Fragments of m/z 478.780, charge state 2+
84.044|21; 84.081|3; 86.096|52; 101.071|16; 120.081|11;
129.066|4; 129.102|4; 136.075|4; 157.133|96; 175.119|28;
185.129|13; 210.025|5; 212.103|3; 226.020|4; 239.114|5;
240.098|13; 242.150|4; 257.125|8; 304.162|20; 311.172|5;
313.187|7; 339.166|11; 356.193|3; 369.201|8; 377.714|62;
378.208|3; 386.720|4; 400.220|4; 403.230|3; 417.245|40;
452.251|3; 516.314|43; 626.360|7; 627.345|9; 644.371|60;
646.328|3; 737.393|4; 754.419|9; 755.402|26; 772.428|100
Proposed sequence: AIQQVLER [almost certain, 99%]
Mods: none; Calculated monoisotopic mass: 955.5451 Da; Intensity explained: 87%; Protein match: S1 motif domain-containing protein (KIW84_052914, A0A9D4WRB1); Location: 384-391; Residues the ladder does not order: A1-I2
Assigned peaks: 84.044 immonium E-H2O | 86.096 immonium L/I | 101.071 immonium Q | 157.133 a2 | 175.119 y1 | 185.129 b2 | 242.150 int(IQ) | 257.125 int(QQ) | 304.162 y2 | 313.187 b3 | 356.193 int(QQV) | 377.714 y6-H2O++ | 378.208 y6-NH3++ | 386.720 y6++ | 400.220 y3-NH3 | 417.245 y3 | 516.314 y4 | 626.360 y5-H2O | 627.345 y5-NH3 | 644.371 y5 | 754.419 y6-H2O | 755.402 y6-NH3 | 772.428 y6

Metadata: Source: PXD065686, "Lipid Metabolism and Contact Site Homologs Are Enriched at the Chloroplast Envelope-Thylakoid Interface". This one is from Lathyrus oleraceus. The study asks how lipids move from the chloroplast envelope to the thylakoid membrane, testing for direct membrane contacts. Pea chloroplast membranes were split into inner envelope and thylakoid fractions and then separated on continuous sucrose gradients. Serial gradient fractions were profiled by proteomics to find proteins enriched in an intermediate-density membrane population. Sample details: material: chloroplast membrane fraction; extract: sucrose gradient membrane fraction, in-gel tryptic digest. The peptides result from digestion with trypsin. These spectra were measured on Orbitrap Eclipse.